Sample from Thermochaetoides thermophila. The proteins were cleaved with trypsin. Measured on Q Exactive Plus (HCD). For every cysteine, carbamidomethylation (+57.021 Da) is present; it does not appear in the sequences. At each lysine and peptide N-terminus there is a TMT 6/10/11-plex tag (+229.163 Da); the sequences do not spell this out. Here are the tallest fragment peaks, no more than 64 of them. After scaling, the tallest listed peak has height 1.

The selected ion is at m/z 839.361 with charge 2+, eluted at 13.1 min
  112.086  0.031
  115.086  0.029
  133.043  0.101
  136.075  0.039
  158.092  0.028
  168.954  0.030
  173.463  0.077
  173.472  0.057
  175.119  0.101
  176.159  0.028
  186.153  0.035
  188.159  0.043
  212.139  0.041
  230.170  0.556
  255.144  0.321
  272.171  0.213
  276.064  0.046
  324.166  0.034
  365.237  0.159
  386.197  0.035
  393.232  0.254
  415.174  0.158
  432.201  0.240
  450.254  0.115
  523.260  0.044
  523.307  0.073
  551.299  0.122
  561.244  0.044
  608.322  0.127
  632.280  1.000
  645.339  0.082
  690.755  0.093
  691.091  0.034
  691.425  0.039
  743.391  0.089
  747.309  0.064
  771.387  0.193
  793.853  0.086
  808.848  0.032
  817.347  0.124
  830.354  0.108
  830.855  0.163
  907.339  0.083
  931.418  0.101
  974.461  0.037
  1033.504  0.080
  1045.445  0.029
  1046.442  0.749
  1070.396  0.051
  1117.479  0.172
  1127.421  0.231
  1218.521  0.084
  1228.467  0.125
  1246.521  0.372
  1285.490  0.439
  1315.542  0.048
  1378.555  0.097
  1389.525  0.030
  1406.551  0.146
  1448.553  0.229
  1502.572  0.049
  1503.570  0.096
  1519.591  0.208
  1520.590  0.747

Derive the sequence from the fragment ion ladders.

In neutral form, the 2+ precursor at m/z 839.361 has a mass of 1676.707 Da.

With water plus a proton (19.018) as the starting point, the y ladder from the C-terminus reads:
y1 175.119: +156.101 = R
y2 272.171: +97.052 = P
y3 432.201: +160.030 = C(+57.02)
y4 561.244: +129.043 = a gap consistent with E
y5 632.280: +71.036 = A
y6 747.309: +115.029 = D
y7 907.339: +160.030 = C(+57.02)
y8 1070.396: +163.057 = Y
y9 1127.421: +57.025 = G
y10 1228.467: +101.046 = T
y11 1285.490: +57.023 = G
Subtract the last y ion from the whole peptide (MH+): 392.22 = Y with the terminal +229.16

b series read N-terminus first; origin at a proton (1.007):
b1 393.232: +392.225 = Y with the terminal +229.16
b2 450.254: +57.022 = G
b3 551.299: +101.045 = T
b4 608.322: +57.023 = G
b5 771.387: +163.065 = Y
b6 931.418: +160.031 = C(+57.02)
b7 1046.442: +115.024 = D
b8 1117.479: +71.037 = A
b9 1246.521: +129.042 = a gap consistent with E
b10 1406.551: +160.030 = C(+57.02)
Spacing between the final b ion and MH+ minus water: 253.15 = possibly P + R

From these steps alone: YGTGYCDA(129.042 Da)CPR.

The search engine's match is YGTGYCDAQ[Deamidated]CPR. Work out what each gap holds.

129.042 Da is Q[Deamidated], whose residues add up to 129.043.
The whole peptide comes to 1676.713 Da, against 1676.707 measured.

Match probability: 0.99
Assignments: imm R-NH3 at 112.086 | imm C(cam) at 133.043 | imm Y at 136.075 | y1-NH3 at 158.092 | y1 at 175.119 | whole tag at 230.170 | y2-NH3 at 255.144 | y2 at 272.171 | CD internal at 276.064 | a1 at 365.237 | b1 at 393.232 | y3-NH3 at 415.174 | y3 at 432.201 | b2 at 450.254 | a3 at 523.307 | b3 at 551.299 | y4 at 561.244 | b4 at 608.322 | y5 at 632.280 | a5 at 743.391 | y6 at 747.309 | b5 at 771.387 | parent-H2O²⁺ at 830.354 | parent-NH3²⁺ at 830.855 | y7 at 907.339 | b6 at 931.418 | b7 at 1046.442 | y8 at 1070.396 | b8 at 1117.479 | y9 at 1127.421 | a9 at 1218.521 | y10 at 1228.467 | b9 at 1246.521 | y11 at 1285.490 | a10 at 1378.555 | b10-NH3 at 1389.525 | b10 at 1406.551